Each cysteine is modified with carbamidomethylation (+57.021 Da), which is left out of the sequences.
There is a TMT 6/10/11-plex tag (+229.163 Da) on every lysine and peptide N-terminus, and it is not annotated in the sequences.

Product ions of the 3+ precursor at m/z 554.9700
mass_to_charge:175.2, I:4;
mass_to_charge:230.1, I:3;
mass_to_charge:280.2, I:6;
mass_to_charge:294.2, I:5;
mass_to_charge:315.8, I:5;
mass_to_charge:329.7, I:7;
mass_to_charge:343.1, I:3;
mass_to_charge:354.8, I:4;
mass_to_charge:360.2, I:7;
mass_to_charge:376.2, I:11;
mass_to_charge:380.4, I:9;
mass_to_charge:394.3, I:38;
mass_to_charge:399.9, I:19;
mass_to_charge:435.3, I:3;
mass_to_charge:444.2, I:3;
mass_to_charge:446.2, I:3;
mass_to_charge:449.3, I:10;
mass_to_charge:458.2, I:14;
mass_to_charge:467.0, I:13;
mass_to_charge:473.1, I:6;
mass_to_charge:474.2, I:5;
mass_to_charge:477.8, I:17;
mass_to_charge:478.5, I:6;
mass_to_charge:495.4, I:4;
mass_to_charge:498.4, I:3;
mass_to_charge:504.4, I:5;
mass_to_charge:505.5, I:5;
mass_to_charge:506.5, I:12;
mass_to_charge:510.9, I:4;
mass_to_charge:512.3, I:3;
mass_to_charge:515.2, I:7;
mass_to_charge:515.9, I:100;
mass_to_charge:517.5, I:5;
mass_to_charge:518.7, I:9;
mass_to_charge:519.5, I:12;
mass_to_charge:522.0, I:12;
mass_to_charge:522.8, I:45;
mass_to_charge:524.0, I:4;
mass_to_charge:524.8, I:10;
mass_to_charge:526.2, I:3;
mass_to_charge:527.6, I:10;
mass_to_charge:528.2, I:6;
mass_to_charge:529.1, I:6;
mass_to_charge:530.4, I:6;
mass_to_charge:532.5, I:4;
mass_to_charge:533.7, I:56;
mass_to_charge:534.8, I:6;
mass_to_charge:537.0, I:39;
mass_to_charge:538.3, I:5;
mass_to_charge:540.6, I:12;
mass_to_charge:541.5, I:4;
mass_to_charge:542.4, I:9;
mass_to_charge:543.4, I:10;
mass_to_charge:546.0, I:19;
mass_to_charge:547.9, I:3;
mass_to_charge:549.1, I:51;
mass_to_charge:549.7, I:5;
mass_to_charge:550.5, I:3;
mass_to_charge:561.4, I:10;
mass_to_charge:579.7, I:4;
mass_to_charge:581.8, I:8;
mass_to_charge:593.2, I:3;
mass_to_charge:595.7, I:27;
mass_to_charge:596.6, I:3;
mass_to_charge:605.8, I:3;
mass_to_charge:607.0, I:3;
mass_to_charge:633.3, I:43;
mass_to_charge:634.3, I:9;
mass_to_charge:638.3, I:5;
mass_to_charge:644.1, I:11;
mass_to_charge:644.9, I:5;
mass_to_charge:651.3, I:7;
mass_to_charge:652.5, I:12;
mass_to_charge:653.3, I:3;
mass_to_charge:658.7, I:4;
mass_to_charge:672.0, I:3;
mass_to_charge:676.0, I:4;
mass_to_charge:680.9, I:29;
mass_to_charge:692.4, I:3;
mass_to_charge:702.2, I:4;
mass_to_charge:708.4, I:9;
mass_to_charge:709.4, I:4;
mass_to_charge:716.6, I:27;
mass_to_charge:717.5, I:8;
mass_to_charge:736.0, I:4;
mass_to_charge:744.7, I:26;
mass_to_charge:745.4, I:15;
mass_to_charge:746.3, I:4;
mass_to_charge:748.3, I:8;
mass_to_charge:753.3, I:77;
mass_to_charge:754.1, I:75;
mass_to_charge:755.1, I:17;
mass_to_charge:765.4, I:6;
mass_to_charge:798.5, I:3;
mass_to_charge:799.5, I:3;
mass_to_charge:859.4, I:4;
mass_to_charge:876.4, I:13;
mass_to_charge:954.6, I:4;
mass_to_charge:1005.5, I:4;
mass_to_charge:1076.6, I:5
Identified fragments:
  175.2 y1
  360.2 y4
  633.3 y6
  748.3 y7
  876.4 y8
  1005.5 y9
  1076.6 y10
  394.3 b3^2
  458.2 b4^2
  515.9 b5^2
  595.7 b6^2
  652.5 b7^2
  680.9 b8^2
  716.6 b9^2
  549.1 prec-H2O^3
  634.3 y6 M+1
Suggested sequence: KAEQDCIGAGR
ID confidence: 99%
Modified residues: only the fixed ones
Theoretical neutral mass: 1661.8925 Da
Error: -2.6 ppm
Bond coverage: 10 of 10
Taxon: Rattus norvegicus
Measured neutral mass: 1661.888 Da

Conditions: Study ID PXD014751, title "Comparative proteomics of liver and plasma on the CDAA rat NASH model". The sample was prepared from Rattus norvegicus. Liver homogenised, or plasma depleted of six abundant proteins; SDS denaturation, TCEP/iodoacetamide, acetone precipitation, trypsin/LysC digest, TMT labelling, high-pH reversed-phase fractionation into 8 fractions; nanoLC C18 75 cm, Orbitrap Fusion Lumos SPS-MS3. Recorded for this sample: strain: Han Wistar (RjHan:WI); time: 12 weeks on diet; diet: CDAA and CSAA animals mixed in one TMT plex. Digestion enzyme: trypsin. MS2 spectra: CID, acquired on Orbitrap Fusion Lumos. Fragment m/z values are accurate only to about 0.5.